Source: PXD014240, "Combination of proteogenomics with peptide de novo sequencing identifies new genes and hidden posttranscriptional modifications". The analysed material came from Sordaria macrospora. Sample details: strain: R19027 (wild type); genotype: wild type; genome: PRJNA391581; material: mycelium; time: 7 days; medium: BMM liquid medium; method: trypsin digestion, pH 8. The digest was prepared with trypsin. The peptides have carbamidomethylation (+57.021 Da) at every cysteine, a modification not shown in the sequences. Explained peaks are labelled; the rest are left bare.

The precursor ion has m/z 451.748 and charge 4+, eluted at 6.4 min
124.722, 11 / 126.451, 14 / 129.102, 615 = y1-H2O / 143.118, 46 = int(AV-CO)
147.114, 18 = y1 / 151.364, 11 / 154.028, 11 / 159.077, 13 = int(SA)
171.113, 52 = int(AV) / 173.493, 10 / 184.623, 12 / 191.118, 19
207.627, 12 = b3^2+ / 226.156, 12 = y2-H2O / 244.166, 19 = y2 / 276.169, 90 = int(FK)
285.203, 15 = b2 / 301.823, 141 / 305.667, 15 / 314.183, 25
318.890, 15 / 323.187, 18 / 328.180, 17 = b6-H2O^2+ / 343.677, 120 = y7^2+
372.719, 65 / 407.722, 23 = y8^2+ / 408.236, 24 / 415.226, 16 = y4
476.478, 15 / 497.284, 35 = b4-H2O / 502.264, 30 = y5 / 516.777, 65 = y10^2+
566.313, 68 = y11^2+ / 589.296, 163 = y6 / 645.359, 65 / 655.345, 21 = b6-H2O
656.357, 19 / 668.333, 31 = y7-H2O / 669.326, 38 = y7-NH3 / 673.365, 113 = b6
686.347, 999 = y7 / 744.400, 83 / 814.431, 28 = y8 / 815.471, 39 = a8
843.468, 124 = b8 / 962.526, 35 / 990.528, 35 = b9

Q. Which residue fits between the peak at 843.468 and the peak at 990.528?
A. The spacing of 147.060 matches phenylalanine (F), whose residue mass is 147.068.

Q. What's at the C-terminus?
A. Lysine, symbol K.

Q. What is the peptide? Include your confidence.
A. RKETSAVAFKPSSNGPK
P(correct): 0.99

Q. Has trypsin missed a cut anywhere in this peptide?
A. 2, after R1 and K2.